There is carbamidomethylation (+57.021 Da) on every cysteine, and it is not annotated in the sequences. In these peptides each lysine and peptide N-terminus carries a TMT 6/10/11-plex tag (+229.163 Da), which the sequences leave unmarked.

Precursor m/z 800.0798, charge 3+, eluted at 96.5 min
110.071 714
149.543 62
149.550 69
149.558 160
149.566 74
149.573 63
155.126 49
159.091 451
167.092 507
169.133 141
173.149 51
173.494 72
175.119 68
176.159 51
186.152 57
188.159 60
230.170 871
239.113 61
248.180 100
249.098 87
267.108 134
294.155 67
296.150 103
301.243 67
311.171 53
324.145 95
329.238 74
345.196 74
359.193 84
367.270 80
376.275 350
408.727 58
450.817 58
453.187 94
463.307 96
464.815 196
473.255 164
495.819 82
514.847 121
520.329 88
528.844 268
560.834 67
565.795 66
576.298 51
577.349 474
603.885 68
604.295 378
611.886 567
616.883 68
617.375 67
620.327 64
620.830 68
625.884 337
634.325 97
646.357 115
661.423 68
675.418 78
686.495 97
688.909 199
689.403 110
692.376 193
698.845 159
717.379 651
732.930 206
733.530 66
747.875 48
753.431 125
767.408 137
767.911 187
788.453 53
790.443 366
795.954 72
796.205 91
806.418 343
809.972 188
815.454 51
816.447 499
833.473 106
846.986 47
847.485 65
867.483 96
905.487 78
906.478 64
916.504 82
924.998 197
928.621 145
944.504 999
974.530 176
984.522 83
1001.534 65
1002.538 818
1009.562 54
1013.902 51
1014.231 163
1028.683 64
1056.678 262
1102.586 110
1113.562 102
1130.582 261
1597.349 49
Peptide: DQMLVQWHEPVNDGGSK - 0.99
PTMs: only the fixed ones
Molecular formula: C99[13C]8H166N26[15N]2O32S
Precursor error: +1.0 ppm
Bonds covered: 16 of 16
Precursor neutral mass: 2397.218 Da
Order not fixed by the main ion series: none
Assigned peaks:
110.071 imm H
159.091 imm W
230.170 intact tag
239.113 internal HE-CO
249.098 internal HE-H2O
267.108 internal HE
296.150 internal WH-CO
311.171 internal PVN
324.145 internal WH
345.196 b1
376.275 y1
453.187 internal WHE
463.307 y2
473.255 b2
520.329 y3
576.298 a3
577.349 y4
604.295 b3
634.325 b8++
692.376 y5
698.845 b9++
717.379 b4
788.453 a5
806.418 y6
816.447 b5
905.487 y7
916.504 a6
944.504 b6
984.522 y8-H2O
1002.538 y8
1102.586 a7
1113.562 b7-NH3
1130.582 b7

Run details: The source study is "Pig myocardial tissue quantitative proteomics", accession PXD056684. The biological source of the sample is Sus scrofa domesticus. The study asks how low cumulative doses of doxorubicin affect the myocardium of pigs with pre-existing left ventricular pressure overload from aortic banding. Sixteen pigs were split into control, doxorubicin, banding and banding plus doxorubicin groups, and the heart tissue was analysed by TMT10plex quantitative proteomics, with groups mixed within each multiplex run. Proteins were subjected to digestion with trypsin. The measurements used Orbitrap Fusion as the mass spectrometer and HCD for fragmentation.